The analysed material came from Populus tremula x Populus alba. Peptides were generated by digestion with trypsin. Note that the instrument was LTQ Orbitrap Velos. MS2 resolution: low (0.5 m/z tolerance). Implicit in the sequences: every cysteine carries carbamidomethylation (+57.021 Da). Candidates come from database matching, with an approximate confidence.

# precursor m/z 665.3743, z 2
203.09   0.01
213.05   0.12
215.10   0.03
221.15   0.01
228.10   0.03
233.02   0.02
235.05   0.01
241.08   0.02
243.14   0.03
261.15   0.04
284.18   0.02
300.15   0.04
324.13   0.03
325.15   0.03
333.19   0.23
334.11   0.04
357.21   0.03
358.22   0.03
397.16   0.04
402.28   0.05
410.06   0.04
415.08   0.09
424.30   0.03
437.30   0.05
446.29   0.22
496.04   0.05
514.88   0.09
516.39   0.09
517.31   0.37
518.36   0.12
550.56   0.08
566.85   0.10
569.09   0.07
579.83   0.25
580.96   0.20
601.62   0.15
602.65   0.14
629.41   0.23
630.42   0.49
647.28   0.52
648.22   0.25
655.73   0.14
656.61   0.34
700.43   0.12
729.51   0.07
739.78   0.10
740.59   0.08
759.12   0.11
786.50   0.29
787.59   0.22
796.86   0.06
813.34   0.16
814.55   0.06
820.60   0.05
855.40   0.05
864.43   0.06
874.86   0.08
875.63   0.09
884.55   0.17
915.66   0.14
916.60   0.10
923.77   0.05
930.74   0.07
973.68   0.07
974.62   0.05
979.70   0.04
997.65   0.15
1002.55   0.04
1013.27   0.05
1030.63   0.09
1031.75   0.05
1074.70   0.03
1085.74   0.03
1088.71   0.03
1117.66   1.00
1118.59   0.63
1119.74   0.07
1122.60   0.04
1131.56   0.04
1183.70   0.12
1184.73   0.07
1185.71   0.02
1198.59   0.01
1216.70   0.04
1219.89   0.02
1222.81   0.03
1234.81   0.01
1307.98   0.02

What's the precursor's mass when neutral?
Taking the proton mass 1.00728 off the m/z and then multiplying by 2 gives 1328.734 Da.

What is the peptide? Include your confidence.
IVSDEGVLALWK (99%)

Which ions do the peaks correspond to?
b2 at 213.05, b3 at 300.15, y2 at 333.19, b4-H2O at 397.16, y3 at 446.29, y4 at 517.31, y4 isotope at 518.36, y10-H2O^2 at 550.56, y5 at 630.42, parent-H2O^2 at 656.61, b7 at 700.43, y6 at 729.51, y7 at 786.50, b8 at 813.34, b9 at 884.55, y8 at 915.66, y8 isotope at 916.60, b10-H2O at 979.70, b10 at 997.65, y9 at 1030.63, y9 isotope at 1031.75, y10 at 1117.66, y10 isotope at 1118.59, b11 at 1183.70, b11 isotope at 1184.73, y11-H2O at 1198.59, y11 at 1216.70

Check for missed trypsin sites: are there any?
It has none.

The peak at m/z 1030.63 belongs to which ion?
m/z 1030.63 is due to y9, that is, the last 9 residues (DEGVLALWK), charge 1+.